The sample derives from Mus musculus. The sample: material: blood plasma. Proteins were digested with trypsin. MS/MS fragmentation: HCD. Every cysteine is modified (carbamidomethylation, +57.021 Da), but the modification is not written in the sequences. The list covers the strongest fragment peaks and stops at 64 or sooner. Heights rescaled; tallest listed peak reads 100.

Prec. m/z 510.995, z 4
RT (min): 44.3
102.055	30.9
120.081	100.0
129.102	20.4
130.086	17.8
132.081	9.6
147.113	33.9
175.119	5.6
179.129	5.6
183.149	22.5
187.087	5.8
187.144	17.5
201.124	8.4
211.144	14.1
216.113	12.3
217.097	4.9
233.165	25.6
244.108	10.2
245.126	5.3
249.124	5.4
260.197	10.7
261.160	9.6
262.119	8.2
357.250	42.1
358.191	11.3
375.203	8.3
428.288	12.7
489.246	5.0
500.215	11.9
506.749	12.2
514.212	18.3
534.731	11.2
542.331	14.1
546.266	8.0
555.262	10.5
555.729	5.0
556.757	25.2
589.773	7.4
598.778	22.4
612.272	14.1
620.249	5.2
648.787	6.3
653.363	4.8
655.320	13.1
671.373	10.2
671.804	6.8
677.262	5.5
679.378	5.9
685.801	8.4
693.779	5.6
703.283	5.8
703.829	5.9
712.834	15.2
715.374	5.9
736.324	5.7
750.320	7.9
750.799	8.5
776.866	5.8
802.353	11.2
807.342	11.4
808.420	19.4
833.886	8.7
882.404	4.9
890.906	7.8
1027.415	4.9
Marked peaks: -
Candidate: not identified